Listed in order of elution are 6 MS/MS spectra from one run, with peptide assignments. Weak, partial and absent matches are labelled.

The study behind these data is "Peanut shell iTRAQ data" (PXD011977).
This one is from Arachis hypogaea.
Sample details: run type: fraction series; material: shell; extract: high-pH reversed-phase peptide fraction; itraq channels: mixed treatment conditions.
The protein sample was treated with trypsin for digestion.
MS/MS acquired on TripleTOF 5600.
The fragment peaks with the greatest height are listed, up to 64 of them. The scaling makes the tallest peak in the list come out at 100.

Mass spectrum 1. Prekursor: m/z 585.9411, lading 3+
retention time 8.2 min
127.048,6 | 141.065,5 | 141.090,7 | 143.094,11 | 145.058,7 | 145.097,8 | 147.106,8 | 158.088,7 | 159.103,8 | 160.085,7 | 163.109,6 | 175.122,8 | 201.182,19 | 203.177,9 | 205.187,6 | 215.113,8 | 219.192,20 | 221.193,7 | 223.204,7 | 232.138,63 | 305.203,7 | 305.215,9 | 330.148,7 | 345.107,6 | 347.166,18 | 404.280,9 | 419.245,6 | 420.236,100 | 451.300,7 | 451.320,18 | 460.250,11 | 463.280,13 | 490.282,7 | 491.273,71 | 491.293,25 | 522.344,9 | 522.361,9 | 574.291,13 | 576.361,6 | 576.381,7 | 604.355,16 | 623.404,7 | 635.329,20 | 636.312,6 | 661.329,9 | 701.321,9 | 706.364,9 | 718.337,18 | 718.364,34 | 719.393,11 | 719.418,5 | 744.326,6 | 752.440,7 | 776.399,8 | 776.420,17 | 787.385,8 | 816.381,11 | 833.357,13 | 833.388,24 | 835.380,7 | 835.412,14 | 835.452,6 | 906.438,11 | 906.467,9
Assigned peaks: y1 +R 175.122, y2 +G 232.138, y3 +D 347.166, y4 +L 460.250, y5 +N 574.291, y6 +S 661.329, y7 +G 718.337, y8 +N(deam) 833.388, b1 +(itraq8)-D 420.236, b2 +A 491.273, b3 +I 604.355, b4 +D 719.393, b5 +G 776.399, y1-NH3 158.088, y2-NH3 215.113, y7-NH3 701.321, a2 463.280, a3 576.361, int. GS-H2O 127.048, int. GS 145.058
Plausible peptides:
- (itraq8)-DAIDGM(ox)N(deam)GSNLDGR	medium
- (itraq8)-DAIDGM(ox)NGSNLDGR with an M+1 precursor	very low

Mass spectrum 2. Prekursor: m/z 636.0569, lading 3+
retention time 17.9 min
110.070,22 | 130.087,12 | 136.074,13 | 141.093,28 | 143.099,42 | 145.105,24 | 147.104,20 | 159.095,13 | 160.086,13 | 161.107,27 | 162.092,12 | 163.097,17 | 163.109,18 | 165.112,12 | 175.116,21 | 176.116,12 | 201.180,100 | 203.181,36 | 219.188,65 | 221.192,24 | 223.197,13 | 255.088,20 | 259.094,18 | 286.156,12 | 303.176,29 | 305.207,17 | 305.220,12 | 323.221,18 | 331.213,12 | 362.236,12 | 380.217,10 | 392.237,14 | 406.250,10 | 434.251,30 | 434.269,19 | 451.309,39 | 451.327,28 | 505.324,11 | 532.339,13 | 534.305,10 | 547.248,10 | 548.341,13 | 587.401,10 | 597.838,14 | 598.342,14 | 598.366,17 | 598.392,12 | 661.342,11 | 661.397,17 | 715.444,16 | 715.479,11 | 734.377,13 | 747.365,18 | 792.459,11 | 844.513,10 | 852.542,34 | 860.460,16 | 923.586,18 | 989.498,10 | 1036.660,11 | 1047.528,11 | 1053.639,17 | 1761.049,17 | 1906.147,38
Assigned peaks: none
Plausible peptides: not identified

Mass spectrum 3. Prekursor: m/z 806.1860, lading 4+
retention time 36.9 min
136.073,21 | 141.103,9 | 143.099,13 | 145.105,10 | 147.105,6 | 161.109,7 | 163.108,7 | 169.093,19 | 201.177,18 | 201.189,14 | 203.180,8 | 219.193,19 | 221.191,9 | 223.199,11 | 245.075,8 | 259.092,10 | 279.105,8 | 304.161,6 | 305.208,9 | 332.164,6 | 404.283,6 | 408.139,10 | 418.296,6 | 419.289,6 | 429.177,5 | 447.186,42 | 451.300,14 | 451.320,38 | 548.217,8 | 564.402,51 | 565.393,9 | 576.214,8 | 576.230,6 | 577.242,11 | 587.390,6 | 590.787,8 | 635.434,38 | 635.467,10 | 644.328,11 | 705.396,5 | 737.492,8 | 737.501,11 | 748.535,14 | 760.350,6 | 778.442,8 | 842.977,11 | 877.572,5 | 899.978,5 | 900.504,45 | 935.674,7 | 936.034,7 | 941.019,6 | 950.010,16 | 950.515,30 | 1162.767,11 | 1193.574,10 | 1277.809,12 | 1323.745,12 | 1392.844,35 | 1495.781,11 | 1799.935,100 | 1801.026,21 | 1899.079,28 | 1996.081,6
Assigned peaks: y1 +K(itraq8) 451.320, y2 +L 564.402, y3 +A 635.434, y4 +L 748.535, y5 +E 877.572, y9 1323.745, b1 +(itraq8)-K(itraq8) 737.501, b5 1162.767, b6 +D 1277.809, b7 +D 1392.844, b8++ +Y 778.442, b9++ +E 842.977, b10 +D 1799.935, b11++ +V 950.010, b12 +P 1996.081, b11-H2O++ 941.019, int. ED 245.075, int. DYE 408.139, int. PAYD 447.186, int. PAYDE 576.230, imm Y 136.073, b11++ isotope 950.515
Plausible peptides:
- (itraq8)-K(itraq8)VVNIDDYEDVPAYDELALK(itraq8)	high

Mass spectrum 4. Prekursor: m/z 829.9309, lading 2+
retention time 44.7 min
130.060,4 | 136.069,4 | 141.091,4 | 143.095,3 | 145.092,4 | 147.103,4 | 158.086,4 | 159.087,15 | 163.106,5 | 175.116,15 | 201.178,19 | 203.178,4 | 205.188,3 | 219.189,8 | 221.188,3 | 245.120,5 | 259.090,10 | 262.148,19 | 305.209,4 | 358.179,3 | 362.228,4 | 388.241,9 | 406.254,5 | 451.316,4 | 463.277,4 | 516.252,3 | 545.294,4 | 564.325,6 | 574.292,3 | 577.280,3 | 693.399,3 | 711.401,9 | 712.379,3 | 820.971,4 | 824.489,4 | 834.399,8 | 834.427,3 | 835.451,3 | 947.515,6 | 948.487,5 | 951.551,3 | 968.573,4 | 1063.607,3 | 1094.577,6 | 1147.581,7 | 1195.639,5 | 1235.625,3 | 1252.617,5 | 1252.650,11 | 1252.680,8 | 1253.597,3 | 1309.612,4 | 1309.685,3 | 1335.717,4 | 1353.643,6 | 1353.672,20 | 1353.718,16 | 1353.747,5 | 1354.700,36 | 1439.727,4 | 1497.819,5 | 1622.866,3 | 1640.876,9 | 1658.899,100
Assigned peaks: none
Plausible peptides: unassigned

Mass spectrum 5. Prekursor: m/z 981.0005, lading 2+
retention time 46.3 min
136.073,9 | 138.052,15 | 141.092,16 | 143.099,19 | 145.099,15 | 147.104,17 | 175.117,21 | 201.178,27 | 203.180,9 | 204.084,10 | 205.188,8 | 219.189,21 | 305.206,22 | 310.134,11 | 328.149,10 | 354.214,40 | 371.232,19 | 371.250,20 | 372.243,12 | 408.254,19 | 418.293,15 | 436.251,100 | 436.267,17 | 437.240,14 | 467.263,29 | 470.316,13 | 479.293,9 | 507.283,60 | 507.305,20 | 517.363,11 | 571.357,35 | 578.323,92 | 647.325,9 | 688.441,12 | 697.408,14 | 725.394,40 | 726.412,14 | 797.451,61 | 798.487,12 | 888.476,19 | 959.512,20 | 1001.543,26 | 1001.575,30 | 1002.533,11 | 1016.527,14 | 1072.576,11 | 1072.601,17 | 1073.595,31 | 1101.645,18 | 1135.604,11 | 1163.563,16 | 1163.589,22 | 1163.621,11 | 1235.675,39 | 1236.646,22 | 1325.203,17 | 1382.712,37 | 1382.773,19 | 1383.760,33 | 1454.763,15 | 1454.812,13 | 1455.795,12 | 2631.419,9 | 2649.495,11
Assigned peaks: y1 +R 175.117, y4 +VPV 470.316, y5 +T 571.357, y7 +PE 797.451, y9 +GF 1001.543, y10 +A 1072.576, y12 +FY 1382.712, b1 +(itraq8)-M 436.251, b2 +A 507.283, b3 +A 578.323, b4 +F 725.394, b5 +Y 888.476, b6 +A 959.512, b7 +G 1016.527, b8 +F 1163.589, y3-NH3 354.214, a1 408.254, a2 479.293, int. PET 328.149, imm Y 136.073
Plausible peptides:
- (itraq8)-MAAFYAGFPETVPVR with an M+1 precursor	fairly high

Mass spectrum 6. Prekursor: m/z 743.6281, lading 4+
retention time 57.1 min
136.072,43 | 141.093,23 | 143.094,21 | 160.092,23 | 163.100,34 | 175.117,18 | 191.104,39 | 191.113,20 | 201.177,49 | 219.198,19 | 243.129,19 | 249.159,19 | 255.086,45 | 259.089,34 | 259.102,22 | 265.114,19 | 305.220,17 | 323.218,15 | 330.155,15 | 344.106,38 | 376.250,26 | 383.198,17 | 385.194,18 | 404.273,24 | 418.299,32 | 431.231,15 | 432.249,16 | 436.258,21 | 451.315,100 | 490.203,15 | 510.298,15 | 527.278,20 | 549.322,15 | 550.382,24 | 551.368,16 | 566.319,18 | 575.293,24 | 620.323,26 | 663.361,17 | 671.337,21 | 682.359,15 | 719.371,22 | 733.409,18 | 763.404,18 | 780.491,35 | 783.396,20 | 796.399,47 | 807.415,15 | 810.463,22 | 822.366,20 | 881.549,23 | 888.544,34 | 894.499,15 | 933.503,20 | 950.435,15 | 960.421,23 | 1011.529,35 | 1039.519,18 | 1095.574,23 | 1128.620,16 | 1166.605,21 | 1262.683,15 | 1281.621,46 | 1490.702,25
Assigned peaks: y1 +R 175.117, y3 +QQ 431.231, y6 +FED 822.366, y7 +Q 950.435, b1 +(itraq8)-A 376.250, b3 +ED 620.323, b4 +L 733.409
Plausible peptides:
- (itraq8)-AEDLYDLINTIIQDVQFEDQQR with an M+1 precursor	very low
- (itraq8)-AEDLYDLINTILQDVQFEDQQR with an M+1 precursor	very low
- (itraq8)-AEDLYDLIN(deam)TIIQDVQFEDQQR	very low